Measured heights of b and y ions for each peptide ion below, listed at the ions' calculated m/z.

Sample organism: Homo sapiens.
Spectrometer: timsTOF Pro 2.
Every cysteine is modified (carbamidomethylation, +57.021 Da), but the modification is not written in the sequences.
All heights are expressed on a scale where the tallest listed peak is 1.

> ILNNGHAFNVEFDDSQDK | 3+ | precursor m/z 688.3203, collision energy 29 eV
mz[262.140] = 0.17 y(2)
mz[427.680] = 0.32 y(7) 2+
mz[434.227] = 0.22 b(8) 2+
mz[477.230] = 0.37 y(4)
mz[491.249] = 0.18 b(9) 2+
mz[492.201] = 0.81 y(8) 2+
mz[540.783] = 0.25 b(10) 2+
mz[541.735] = 0.31 y(9) 2+
mz[592.257] = 0.19 y(5)
mz[598.757] = 0.16 y(10) 2+
mz[605.304] = 0.35 b(11) 2+
mz[649.342] = 0.14 b(6)
mz[678.838] = 0.26 b(12) 2+
mz[707.284] = 0.54 y(6)
mz[793.865] = 0.22 b(14) 2+
mz[804.850] = 0.21 y(14) 2+
mz[854.353] = 0.70 y(7)
mz[867.447] = 0.18 b(8)
mz[918.893] = 0.41 y(16) 2+
mz[958.924] = 0.28 b(17) 2+
mz[975.435] = 0.38 y(17) 2+
mz[981.490] = 0.04 b(9)
mz[983.395] = 1.00 y(8)
mz[1080.558] = 0.18 b(10)
mz[1082.464] = 0.21 y(9)
mz[1196.507] = 0.17 y(10)
mz[1209.601] = 0.11 b(11)

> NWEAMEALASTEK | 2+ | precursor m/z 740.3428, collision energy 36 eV
mz[301.130] = 0.81 b(2)
mz[377.203] = 0.47 y(3)
mz[464.235] = 0.96 y(4)
mz[501.209] = 0.65 b(4)
mz[535.272] = 0.82 y(5)
mz[648.356] = 1.00 y(6)
mz[719.393] = 0.97 y(7)
mz[832.329] = 0.90 b(7)
mz[848.436] = 0.85 y(8)
mz[979.477] = 0.38 y(9)
mz[1050.514] = 0.90 y(10)
mz[1179.556] = 0.66 y(11)

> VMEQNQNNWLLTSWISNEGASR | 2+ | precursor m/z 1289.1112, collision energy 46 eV
mz[262.151] = 0.49 y(2)
mz[390.210] = 0.76 y(4)
mz[488.217] = 0.10 b(4)
mz[519.252] = 0.24 y(5)
mz[720.327] = 0.64 y(7)
mz[730.319] = 0.60 b(6)
mz[833.411] = 0.56 y(8)
mz[844.362] = 0.74 b(7)
mz[958.405] = 0.33 b(8)
mz[1019.490] = 0.39 y(9)
mz[1106.522] = 0.62 y(10)
mz[1207.570] = 0.70 y(11)
mz[1257.568] = 1.00 b(10)
mz[1320.654] = 0.31 y(12)
mz[1433.738] = 0.22 y(13)

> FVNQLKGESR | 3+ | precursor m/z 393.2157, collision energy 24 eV
mz[262.151] = 0.42 y(2)
mz[391.194] = 0.47 y(3)
mz[448.215] = 0.73 y(4)
mz[466.251] = 0.58 y(8) 2+
mz[489.246] = 0.15 b(4)
mz[502.264] = 0.39 b(9) 2+
mz[515.786] = 0.57 y(9) 2+
mz[576.310] = 1.00 y(5)
mz[689.394] = 0.72 y(6)
mz[817.453] = 0.44 y(7)
mz[931.496] = 0.28 y(8)